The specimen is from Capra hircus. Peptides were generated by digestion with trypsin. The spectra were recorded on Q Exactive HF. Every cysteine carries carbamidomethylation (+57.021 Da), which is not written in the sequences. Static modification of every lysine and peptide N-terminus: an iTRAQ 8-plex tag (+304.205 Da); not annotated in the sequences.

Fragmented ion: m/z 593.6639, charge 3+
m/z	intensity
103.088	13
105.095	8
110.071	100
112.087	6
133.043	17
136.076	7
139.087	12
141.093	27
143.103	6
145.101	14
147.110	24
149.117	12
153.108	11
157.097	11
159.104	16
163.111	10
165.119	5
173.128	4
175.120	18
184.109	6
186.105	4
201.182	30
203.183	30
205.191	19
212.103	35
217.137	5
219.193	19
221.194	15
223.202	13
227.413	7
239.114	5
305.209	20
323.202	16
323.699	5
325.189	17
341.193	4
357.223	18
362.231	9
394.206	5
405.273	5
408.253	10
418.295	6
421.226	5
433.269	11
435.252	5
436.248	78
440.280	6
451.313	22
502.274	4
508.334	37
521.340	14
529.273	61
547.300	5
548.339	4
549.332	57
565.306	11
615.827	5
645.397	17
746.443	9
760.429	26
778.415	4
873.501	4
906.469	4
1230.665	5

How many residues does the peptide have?
It has 10 residues.

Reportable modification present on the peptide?
No modification to report.

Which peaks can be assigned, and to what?
  451.313 y1 +K
  508.334 y2 +G
  645.397 y3 +H
  323.202 y3++
  746.443 y4 +T
  906.469 y5 +C
  1230.665 y8 +PNL
  615.827 y8++
  436.248 b1 +M
  549.332 b2 +I
  760.429 b4 +PN
  873.501 b5 +L
  408.253 a1
  521.340 a2
  110.071 imm(H)
  133.043 imm(C(cam))
  305.209 intact tag

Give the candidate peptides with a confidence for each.
MIPNLCTHGK - 0.99

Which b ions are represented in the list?
b1, b2, b4 and b5.